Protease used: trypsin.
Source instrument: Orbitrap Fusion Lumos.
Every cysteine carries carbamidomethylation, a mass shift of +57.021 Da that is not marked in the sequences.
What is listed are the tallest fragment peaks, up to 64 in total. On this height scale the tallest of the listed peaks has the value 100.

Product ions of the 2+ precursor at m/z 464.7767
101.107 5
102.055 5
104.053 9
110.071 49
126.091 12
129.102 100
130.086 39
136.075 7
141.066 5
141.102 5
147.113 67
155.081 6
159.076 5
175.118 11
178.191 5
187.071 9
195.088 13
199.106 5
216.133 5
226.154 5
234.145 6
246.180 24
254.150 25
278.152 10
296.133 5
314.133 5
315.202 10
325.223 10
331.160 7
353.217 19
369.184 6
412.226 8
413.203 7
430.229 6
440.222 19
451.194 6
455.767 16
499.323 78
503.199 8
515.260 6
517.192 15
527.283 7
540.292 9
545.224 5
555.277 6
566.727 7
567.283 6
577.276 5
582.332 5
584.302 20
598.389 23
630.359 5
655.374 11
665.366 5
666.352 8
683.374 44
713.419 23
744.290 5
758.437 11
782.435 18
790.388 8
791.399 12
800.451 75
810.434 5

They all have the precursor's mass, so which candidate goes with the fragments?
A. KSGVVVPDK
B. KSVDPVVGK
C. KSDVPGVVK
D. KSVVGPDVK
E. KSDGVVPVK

C, sequence KSDVPGVVK.

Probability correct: 99%
Assigned peaks:
a1	101.107
y1-H2O	129.102
y1-NH3	130.086
y1	147.113
internal PG	155.081
b2-NH3	199.106
b2	216.133
y2	246.180
internal VPG	254.150
b3-NH3	314.133
b3	331.160
internal VPGV	353.217
b4-NH3	413.203
b4	430.229
precursor-H2O 2+	455.767
y5	499.323
b5	527.283
b6	584.302
y6	598.389
a7	655.374
b7-H2O	665.366
b7	683.374
y7	713.419
b8	782.435
y8	800.451